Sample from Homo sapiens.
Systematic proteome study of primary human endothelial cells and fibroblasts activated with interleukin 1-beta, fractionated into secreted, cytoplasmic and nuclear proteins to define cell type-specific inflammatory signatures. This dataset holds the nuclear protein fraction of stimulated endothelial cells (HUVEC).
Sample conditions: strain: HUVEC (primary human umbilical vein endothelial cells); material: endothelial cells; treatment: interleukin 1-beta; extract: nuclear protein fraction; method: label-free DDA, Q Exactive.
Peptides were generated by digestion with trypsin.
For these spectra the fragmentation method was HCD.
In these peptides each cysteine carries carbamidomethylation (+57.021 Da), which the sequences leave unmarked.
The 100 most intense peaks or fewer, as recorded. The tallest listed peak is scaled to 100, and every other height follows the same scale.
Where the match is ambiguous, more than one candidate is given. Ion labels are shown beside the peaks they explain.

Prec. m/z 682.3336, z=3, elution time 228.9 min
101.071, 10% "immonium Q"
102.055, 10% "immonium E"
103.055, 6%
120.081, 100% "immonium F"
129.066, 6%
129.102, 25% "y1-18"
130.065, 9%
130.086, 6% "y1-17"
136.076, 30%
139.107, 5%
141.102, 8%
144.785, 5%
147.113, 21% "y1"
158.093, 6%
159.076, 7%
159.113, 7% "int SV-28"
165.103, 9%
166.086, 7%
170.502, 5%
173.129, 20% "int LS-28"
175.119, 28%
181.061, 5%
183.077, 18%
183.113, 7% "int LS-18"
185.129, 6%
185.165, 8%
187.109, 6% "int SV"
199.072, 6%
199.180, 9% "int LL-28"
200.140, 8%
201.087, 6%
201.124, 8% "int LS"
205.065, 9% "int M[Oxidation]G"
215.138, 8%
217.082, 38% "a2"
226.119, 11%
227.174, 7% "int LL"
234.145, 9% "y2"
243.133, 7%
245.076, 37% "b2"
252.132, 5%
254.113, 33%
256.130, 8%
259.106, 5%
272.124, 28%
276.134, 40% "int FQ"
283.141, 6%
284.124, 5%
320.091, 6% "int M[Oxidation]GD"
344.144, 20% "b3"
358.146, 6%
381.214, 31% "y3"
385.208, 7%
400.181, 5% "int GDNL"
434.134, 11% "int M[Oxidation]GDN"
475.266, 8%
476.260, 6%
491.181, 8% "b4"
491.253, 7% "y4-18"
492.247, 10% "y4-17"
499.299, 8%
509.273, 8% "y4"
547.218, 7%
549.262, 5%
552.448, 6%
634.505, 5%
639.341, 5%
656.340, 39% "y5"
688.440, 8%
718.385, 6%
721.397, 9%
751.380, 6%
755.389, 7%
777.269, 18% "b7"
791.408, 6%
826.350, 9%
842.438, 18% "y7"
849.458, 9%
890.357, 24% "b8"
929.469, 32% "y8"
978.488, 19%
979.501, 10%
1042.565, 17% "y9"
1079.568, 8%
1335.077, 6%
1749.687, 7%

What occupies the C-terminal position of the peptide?
The residue is lysine (K).

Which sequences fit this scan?
DEVM[Oxidation]GDNLLLSSVFQFSK
Conf.: almost certain, 99%

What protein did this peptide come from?
Centrosomal protein of 170 kDa (CEP170, Q5SW79), residues 1409 to 1426 (shared; other genes: 1).

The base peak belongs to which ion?
The peak at m/z 120.081 is the ion immonium F, which here means the immonium ion of phenylalanine.

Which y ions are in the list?
y1, y2, y3, y4, y5, y7, y8 and y9.

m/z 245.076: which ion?
Ion: b2. m/z: 245.076. Corresponds to the first 2 residues (DE), charge 1+.